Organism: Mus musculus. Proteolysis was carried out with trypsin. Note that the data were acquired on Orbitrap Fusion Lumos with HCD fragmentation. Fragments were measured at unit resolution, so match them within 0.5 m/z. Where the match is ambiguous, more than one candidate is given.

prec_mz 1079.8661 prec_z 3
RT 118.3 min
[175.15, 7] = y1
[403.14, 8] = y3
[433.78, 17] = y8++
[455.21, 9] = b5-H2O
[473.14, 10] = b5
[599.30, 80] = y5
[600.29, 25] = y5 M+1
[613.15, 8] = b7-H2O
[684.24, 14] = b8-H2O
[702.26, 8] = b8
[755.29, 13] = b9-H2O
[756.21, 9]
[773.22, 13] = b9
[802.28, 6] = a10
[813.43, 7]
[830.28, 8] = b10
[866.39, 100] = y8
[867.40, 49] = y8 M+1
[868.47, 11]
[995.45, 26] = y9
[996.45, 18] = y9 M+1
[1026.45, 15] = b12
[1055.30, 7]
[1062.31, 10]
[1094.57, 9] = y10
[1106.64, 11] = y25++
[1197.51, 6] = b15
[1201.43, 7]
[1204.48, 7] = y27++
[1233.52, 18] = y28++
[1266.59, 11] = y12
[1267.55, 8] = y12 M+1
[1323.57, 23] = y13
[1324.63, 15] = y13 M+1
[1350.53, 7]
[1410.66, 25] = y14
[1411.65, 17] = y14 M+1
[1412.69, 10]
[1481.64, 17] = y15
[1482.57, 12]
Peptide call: TQGSVSAAAGPVGGGGGAM[+15.9949]GGLASGGDVEPGLPVEVR (fairly confident, 90%)
Modifications: oxidation on M19
Chemical formula: C134H221N41O50S
Calculated mass: 3236.5732 Da
Error: +1.0 ppm
Neutral mass: 3236.576 Da
Order not fixed by the main ion series: T1-V5, S6-A8, P11-V12, G16-L22, G26-D27, P30-L32, P33-V34, E35-V36